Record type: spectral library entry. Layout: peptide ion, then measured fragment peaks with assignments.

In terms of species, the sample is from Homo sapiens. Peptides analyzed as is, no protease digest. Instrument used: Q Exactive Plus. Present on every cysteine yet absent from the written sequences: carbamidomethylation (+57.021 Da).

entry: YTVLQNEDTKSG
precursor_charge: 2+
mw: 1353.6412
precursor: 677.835
mz: [129.102, 136.073, 136.082, 192.104, 213.163, 230.080, 230.151, 237.122, 247.108, 265.116, 291.167, 314.212, 341.219, 342.159, 346.174, 355.130, 364.174, 364.191, 392.216, 449.276, 477.278, 496.241, 496.257, 507.232, 600.260, 605.318, 605.336, 636.276, 675.290, 702.336, 716.322, 750.318, 750.337, 750.358, 803.365, 829.390, 829.414, 860.353, 860.373, 860.395, 861.367, 878.376, 878.411, 963.431, 991.458, 991.496, 992.445, 992.481, 1047.492, 1064.473, 1090.473, 1090.506, 1090.526, 1090.538, 1090.569, 1175.530, 1191.557, 1191.599, 1192.584, 1261.609, 1279.605, 1336.604, 1336.679, 1354.654]
rel: [13, 11, 6, 11, 5, 6, 11, 27, 45, 33, 13, 5, 5, 5, 49, 5, 5, 8, 15, 9, 12, 23, 6, 6, 5, 5, 5, 8, 5, 5, 7, 27, 11, 9, 4, 5, 5, 9, 5, 10, 19, 37, 17, 7, 44, 27, 8, 12, 5, 7, 5, 15, 8, 42, 20, 6, 13, 6, 6, 5, 9, 10, 9, 100]
annotation: [null, "immonium Y", null, null, "int. VL", null, "int. TK", "a2", "b2-H2O", "b2", "y3", null, "int. VLQ", null, "b3-H2O", null, null, "b3", "y4", "a4", "b4", "y9++", null, "y5", null, null, "b5", "y6", null, "b6-NH3", null, "y7", null, null, null, null, null, null, "y8-H2O", null, "y8-NH3", "y8", null, "b8", "y9", null, "y9 iso1", null, "b9-NH3", "b9", null, null, null, "y10", null, "b10-NH3", null, "y11", "b10", "b11-H2O", "b11", null, null, "prec"]
Confidence: firm, 99%